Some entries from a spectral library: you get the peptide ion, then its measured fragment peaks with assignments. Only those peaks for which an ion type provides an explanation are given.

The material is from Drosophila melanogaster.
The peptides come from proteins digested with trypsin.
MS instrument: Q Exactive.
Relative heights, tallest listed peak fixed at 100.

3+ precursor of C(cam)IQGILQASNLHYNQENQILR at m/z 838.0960
101.0711; 6.9 (Q immonium)
110.0715; 5.6 (H immonium)
133.0426; 15.3 (a1)
175.1185; 9.6 (y1)
200.1388; 12.8 (int. NL-CO)
228.1345; 4.6 (int. NL)
242.1490; 6.7 (int. IQ)
246.1263; 100.0 (a2)
274.1217; 25.3 (b2)
299.1717; 8.0 (int. IQG)
402.1804; 12.6 (b3)
459.2003; 10.6 (b4)
544.2877; 3.3 (a5)
572.2866; 3.1 (b5)
905.4540; 4.7 (y15-H2O²⁺)
914.4447; 7.0 (y15²⁺)
962.4761; 6.6 (y16-NH3²⁺)
971.0020; 5.9 (y16²⁺)
1014.5338; 15.6 (y8)
1027.5278; 5.5 (y17²⁺)
1056.0464; 32.6 (y18²⁺)
1111.5658; 22.6 (y19-NH3²⁺)
1112.0713; 36.0 (y19-NH3²⁺ iso1)
1120.0698; 9.2 (y19²⁺)
1177.5916; 26.3 (y9)
1314.6372; 36.5 (y10)
1427.7219; 3.2 (y11)
1628.8030; 15.0 (y13)
1699.8416; 43.5 (y14)
1810.8798; 33.5 (y15-NH3)
1940.9961; 95.8 (y16)
2093.0686; 8.2 (y18-H2O)
Match probability: 99%

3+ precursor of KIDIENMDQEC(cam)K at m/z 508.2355
101.0702; 9.1 (Q immonium)
102.0554; 36.0 (E immonium)
130.0866; 33.1 (y1-NH3)
133.0428; 7.9 (C(cam) immonium)
147.1127; 38.6 (y1)
307.1433; 74.1 (y2)
339.2021; 6.6 (b3-H2O)
357.2128; 24.0 (b3)
418.1760; 34.0 (y3-H2O)
436.1851; 13.4 (y3)
442.3036; 7.2 (a4)
470.2969; 22.5 (b4)
546.2334; 8.6 (y4-H2O)
547.2186; 64.6 (y4-NH3)
564.2453; 37.0 (y4)
599.3409; 13.8 (b5)
679.2682; 100.0 (y5)
696.3618; 32.7 (b6-NH3)
713.3800; 43.3 (b6)
810.3032; 9.7 (y6)
Match probability: 99%